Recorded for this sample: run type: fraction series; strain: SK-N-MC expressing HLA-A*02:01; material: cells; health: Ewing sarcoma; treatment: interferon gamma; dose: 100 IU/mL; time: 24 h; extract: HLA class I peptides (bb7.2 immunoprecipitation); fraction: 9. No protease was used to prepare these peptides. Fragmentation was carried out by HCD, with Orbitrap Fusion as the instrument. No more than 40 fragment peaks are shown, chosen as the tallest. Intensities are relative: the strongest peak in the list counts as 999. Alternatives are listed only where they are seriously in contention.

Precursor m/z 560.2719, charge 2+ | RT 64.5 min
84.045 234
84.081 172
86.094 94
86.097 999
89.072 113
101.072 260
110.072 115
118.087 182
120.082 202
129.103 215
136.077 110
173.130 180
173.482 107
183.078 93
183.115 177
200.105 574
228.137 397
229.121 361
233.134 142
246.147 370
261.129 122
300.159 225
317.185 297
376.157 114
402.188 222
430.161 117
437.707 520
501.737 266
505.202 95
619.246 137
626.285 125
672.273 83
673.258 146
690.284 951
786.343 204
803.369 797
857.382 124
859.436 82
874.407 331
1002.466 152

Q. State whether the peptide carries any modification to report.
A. Yes, the peptide is modified: oxidation on M1.

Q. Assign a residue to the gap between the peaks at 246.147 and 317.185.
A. The residue mass of alanine (A) is 71.037, which matches the gap of 71.038.

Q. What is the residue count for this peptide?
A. Residues: 10.

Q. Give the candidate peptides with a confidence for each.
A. M[+15.9949]LDENAIAQV (prob. 0.99)

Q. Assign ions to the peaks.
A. 118.087 y1; 246.147 y2; 317.185 y3; 261.129 b2; 376.157 b3; 505.202 b4; 619.246 b5; 690.284 b6; 803.369 b7; 874.407 b8; 1002.466 b9; 228.137 y2-H2O; 229.121 y2-NH3; 300.159 y3-NH3; 626.285 b6-CH4SO; 672.273 b6-H2O; 673.258 b6-NH3; 786.343 b7-NH3; 857.382 b8-NH3; 233.134 a2; 200.105 AQ internal; 430.161 DENA internal; 84.045 Imm-E-H2O; 86.097 Imm-L/I; 101.072 Imm-Q

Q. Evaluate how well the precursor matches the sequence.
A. Computed m/z 560.2712, giving +1.3 ppm error.